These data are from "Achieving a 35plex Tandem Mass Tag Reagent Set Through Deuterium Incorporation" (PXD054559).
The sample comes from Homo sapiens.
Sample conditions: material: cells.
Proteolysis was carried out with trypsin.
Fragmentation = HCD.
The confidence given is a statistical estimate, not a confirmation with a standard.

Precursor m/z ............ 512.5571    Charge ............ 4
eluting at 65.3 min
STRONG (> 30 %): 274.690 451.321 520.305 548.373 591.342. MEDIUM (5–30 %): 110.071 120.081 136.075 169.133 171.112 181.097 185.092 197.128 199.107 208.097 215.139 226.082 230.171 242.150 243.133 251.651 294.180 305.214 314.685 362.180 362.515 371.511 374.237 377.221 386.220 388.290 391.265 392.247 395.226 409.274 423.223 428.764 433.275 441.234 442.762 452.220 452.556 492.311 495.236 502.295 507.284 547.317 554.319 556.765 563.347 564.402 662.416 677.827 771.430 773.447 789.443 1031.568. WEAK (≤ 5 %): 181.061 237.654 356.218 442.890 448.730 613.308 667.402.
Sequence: [TMTpro]-SQAPTLELLQNPK[TMTpro], probability 99%
Elemental formula: C79[13C]14H157N19[15N]4O27
Calculated mass: 2046.1970 Da
Precursor error: +1.1 ppm
Intensity explained: 63%
Bonds covered: 8 of 12
Neutral mass: 2046.199 Da
Residues whose order the peaks leave open: P4-T5, L6-E7, L8-Q10
Marked peaks: 548.37 y2; 451.32 y1; 591.34 b3; 520.31 b2; 274.69 y2++; 441.23 int(PTLE); 305.21 whole tag; 392.25 b1; 789.44 b5; 554.32 int(PTLEL); 243.13 int(LE); 662.42 y3; 181.10 int(PT-H2O); 563.35 a3; 771.43 b5-H2O; 492.31 a2; 1031.57 b7; 502.30 b2-H2O; 215.14 int(TL); 197.13 int(TL-H2O); 199.11 int(PT); 171.11 int(PT-CO); 242.15 int(LQ); 773.45 y4-NH3; 356.22 int(LEL); 667.40 int(PTLELL)